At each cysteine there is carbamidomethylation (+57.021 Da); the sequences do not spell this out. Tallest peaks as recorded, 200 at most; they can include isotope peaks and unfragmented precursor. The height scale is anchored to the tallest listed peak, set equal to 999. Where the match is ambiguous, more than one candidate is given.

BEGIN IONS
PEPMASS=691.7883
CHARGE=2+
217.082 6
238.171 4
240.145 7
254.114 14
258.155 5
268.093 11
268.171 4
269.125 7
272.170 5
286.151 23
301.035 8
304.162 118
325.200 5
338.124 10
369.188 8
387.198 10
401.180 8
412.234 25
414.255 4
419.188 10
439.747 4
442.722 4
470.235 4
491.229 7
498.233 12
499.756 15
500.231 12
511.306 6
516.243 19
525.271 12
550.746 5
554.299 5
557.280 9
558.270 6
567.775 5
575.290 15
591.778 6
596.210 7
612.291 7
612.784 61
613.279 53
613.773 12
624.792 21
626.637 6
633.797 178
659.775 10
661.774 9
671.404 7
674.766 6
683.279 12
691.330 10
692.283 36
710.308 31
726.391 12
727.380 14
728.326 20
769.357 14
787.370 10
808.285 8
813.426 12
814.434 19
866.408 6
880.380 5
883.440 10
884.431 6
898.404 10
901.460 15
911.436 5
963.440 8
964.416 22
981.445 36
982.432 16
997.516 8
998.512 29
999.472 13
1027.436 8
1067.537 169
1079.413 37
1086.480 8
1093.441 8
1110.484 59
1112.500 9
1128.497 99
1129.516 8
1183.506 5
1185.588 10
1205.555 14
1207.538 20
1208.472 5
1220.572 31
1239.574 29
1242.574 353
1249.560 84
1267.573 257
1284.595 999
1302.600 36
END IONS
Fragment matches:
y(2) 304.162
y(9)-98 1128.497
b(9)-98 1110.484
b(8) 1079.413
b(8)-98 981.445
b(6)-98 710.308
y(2)-18 286.151
y(4) 575.290
y(6)-18 769.357
b(4)-98 498.233
parent-17^2 683.279
y(3) 419.188
y(6) 787.370
b(2) 338.124
y(7)-18 898.404
y(4)-18 557.280
b(3)-98 369.188
b(6) 808.285
y(8)-18 1027.436
y(3)-18 401.180
b(4) 596.210
b(8)-98^2 491.229
b(2)-98 240.145
y(4)-17 558.270
b(7)-98 866.408
b(9) 1208.472
Putative peptide: RT[Phospho]EEPDRDER [0.99]
Modifications: phosphorylation on T2
Theoretical neutral mass: 1381.5623 Da
Cleavages seen: 6 of 9
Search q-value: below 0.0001
Taxon: Homo sapiens
Measured neutral mass: 1381.562 Da

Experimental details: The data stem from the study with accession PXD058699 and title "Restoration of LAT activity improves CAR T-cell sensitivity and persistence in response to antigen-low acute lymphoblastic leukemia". Sample: Homo sapiens. Peptides were produced with trypsin as the protease. Recorded on Q Exactive HF-X. Peaks come from MaxQuant's processed lists, in which most multiply charged fragments are given as 1+.